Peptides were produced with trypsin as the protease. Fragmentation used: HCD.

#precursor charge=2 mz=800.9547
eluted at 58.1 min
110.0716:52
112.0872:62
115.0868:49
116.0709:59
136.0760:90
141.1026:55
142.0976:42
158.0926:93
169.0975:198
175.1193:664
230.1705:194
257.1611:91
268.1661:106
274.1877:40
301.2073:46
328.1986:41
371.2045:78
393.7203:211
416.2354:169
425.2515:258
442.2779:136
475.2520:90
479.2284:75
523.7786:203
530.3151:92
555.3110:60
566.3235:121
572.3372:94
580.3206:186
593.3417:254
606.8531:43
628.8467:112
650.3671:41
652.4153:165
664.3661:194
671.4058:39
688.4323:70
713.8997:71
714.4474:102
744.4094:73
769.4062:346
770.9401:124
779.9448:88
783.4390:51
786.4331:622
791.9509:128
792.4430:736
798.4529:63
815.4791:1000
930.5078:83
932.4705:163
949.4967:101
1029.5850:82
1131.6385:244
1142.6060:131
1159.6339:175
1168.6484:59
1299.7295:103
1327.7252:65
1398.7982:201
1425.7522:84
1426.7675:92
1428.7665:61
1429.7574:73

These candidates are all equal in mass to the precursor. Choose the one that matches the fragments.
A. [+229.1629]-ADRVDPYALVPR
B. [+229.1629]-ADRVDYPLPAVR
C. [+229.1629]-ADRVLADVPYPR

Option B, [+229.1629]-ADRVDYPLPAVR.

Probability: 0.99
Peaks accounted for: {"y1 +R": 175.1193, "y2 +V": 274.1877, "y4 +PA": 442.2779, "y6 +PL": 652.4153, "y7 +Y": 815.4791, "y8 +D": 930.5078, "y9 +V": 1029.5850, "y10++ +R": 593.3417, "b1 +[+229.1629]-A": 301.2073, "b2 +D": 416.2354, "b3 +R": 572.3372, "b4 +V": 671.4058, "b5 +D": 786.4331, "b6 +Y": 949.4967, "b6++": 475.2520, "b7++ +P": 523.7786, "b8 +L": 1159.6339, "b8++": 580.3206, "b9++ +P": 628.8467, "b10 +A": 1327.7252, "b10++": 664.3661, "b11++ +V": 713.8997, "y1-NH3": 158.0926, "y2-NH3": 257.1611, "y3-NH3": 328.1986, "y4-NH3": 425.2515, "y7-NH3": 798.4529, "y10-NH3": 1168.6484, "b3-NH3": 555.3110, "b5-NH3": 769.4062, "b6-NH3": 932.4705, "b8-NH3": 1142.6060, "a8": 1131.6385, "a10": 1299.7295, "prec-H2O++": 791.9509, "prec-NH3++": 792.4430, "int. PA-CO": 141.1026, "int. PA": 169.0975, "int. PAV": 268.1661, "int. DRV": 371.2045, "Imm-R-NH3": 112.0872, "Imm-Y": 136.0760, "intact tag": 230.1705}